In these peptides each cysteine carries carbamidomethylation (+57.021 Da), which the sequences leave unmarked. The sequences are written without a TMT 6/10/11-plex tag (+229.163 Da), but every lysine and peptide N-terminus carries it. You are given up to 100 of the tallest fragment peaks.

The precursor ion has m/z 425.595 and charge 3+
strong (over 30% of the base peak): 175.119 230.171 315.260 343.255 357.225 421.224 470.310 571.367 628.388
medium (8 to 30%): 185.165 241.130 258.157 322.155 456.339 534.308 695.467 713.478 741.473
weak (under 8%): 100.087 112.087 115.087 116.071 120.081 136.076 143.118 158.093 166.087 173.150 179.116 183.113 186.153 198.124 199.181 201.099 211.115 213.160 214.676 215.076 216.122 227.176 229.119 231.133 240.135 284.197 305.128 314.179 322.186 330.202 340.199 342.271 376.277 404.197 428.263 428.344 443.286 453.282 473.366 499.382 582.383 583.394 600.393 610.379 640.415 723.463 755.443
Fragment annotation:
mz,ion
175.12,y1+
322.16,y2+
421.22,y3+
211.12,y3++
534.31,y4+
343.26,b1+
456.34,b2+
571.37,b3+
628.39,b4+
741.47,b5+
158.09,y1-NH3+
258.16,y2-CH4SO+
305.13,y2-NH3+
357.23,y3-CH4SO+
404.20,y3-NH3+
179.12,y3-CH4SO++
470.31,y4-CH4SO+
583.39,y5-CH4SO+
640.42,y6-CH4SO+
755.44,y7-CH4SO+
610.38,b4-H2O+
723.46,b5-H2O+
315.26,a1+
428.34,a2+
600.39,a4+
713.48,a5+
185.17,internal LV-CO
199.18,internal LL-CO
213.16,internal LV
227.18,internal LL
229.12,internal ID
284.20,internal GLL
112.09,immonium R-NH3
230.17,intact tag
Match: IIDGLLVM[Oxidation]R (0.99)
Molecular formula: C54[13C]4H104N13[15N]O15S; Backbone bonds with an ion: 8 of 8; Species: Homo sapiens; Precursor neutral mass: 1273.763 Da; Order taken from the database: none

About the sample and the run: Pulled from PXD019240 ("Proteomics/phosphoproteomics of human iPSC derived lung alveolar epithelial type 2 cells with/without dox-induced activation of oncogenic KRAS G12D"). The origin of the sample is Homo sapiens. Recorded for this sample: strain: iPSC line with NKX2-1 GFP and SFTPC tdTomato reporters; material: iPSC-derived alveolar epithelial type 2 cells; genotype: doxycycline-inducible KRAS G12D in AAVS1; extract: whole proteome; tmt mix: doxycycline vs vehicle. Proteins were cut into peptides with trypsin. The mass spectrometer was Q Exactive HF-X. Multiply charged fragments may be listed at their singly charged m/z, since the data were charge-deconvoluted.